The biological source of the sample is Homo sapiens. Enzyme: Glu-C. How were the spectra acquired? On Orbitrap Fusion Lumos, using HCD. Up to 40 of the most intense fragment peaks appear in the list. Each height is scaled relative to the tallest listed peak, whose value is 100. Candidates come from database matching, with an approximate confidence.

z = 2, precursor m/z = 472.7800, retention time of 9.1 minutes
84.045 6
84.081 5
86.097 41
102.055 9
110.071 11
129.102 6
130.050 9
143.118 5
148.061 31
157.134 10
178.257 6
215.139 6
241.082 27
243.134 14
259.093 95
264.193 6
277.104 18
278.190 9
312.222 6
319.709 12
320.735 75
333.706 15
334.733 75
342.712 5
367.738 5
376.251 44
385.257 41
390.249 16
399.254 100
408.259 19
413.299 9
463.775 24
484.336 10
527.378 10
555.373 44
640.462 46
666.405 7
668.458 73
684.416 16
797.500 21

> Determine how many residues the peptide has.
8 residues in total.

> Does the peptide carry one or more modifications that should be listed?
No modification to report.

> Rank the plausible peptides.
RKKAAIEE, probability 0.99

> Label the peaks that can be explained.
148.061 [y1 +E]; 277.104 [y2 +E]; 413.299 [b3 +RKK]; 484.336 [b4 +A]; 555.373 [b5 +A]; 278.190 [b5^2]; 668.458 [b6 +I]; 334.733 [b6^2]; 797.500 [b7 +E]; 399.254 [b7^2]; 130.050 [y1-18]; 259.093 [y2-18]; 390.249 [b7-18^2]; 527.378 [a5]; 640.462 [a6]; 463.775 [prec-18^2]; 215.139 [internal IE-28]; 243.134 [internal IE]; 84.045 [immonium E-18]; 84.081 [immonium K-17]; 86.097 [immonium L/I]; 102.055 [immonium E]

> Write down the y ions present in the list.
y1 and y2.